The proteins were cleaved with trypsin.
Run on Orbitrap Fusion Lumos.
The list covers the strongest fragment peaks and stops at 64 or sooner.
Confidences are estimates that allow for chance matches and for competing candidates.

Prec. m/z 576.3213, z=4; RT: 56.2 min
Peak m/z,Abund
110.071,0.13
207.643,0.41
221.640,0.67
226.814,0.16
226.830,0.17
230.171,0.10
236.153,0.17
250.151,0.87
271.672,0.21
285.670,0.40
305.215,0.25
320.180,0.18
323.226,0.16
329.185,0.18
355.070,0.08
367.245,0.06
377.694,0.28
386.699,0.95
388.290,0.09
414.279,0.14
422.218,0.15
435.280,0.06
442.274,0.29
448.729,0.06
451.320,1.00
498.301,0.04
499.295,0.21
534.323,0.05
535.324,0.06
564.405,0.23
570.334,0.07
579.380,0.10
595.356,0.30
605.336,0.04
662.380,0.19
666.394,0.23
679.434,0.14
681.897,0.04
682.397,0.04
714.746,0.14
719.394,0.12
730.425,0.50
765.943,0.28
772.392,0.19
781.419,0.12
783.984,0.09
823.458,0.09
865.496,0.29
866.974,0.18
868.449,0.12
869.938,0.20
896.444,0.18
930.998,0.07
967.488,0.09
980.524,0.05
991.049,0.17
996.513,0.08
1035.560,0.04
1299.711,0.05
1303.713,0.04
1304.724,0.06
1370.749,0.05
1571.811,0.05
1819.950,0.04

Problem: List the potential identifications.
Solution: (+304.21)-HGASDAPLRLN(+0.98)GEDLK(+304.21) (98%)

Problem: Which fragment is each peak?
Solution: y1 at 451.320; b5(2+) at 386.699; b2(2+) at 250.151; b1(2+) at 221.640; y10(2+) at 730.425; b3(2+) at 285.670; int. PLRLN(+0.98) at 595.356; b1 at 442.274; y5 at 865.496; y11(2+) at 765.943; b5-18(2+) at 377.694; intact tag at 305.215; y2 at 564.405; b2 at 499.295; b14(2+) at 869.938; b5 at 772.392; b4-18(2+) at 320.180; b4(2+) at 329.185; y13(2+) at 866.974; b6(2+) at 422.218; a1 at 414.279; y3 at 679.434; imm H at 110.071; b11(2+) at 719.394; y12(2+) at 823.458; b3 at 570.334; y15(2+) at 930.998; int. PLR at 367.245; y6 at 980.524; int. LRLN(+0.98) at 498.301; b8-18 at 1035.560; b9(2+) at 605.336; y9(2+) 13C at 682.397; y9(2+) at 681.897

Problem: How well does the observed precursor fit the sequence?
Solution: Error in ppm: -0.6 (calculated m/z 576.3216).